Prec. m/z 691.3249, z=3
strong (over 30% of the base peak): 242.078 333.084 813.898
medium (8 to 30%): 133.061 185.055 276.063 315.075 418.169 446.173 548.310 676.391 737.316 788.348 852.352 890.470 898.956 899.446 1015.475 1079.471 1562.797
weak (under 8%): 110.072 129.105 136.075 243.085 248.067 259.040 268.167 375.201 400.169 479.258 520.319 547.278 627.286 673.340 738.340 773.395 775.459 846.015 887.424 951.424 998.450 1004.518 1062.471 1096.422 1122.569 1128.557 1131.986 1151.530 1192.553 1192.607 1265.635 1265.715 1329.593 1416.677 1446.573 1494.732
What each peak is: {"375.201": "y3 +NNK", "737.316": "y7", "852.352": "y8 +D", "951.424": "y9 +V", "1079.471": "y10 +Q", "1192.553": "y11 +L", "1416.677": "y13 +SH", "813.898": "y15²⁺ +PL", "898.956": "y17²⁺ +GI", "276.063": "b2 +DC[Carbamidomethyl]", "333.084": "b3 +G", "446.173": "b4 +I", "788.348": "y8-CH4SO", "418.169": "y8-NH3²⁺", "887.424": "y9-CH4SO", "1015.475": "y10-CH4SO", "1062.471": "y10-NH3", "1128.557": "y11-CH4SO", "1562.797": "y15-CH4SO", "315.075": "b3-H2O", "248.067": "a2", "268.167": "internal GIP", "110.072": "Imm-H"}
Best match: DC[Carbamidomethyl]GIPLSHLQVDGGM[Oxidation]TNNK (99%)
PTMs: carbamidomethylation on C2 and oxidation on M15 | Formula: C84H138N26O31S2 | Calculated mass: 2070.9463 Da | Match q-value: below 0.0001 | Residues the ladder does not order: D1-C2, P5-L6, S7-H8, G13-T16, N17-K19

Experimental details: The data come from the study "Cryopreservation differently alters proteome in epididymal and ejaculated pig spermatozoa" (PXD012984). The biological material was derived from Sus scrofa domesticus. Conditions of this sample: material: spermatozoa. Proteins were cut into peptides with trypsin. Instrument used: TripleTOF 5600.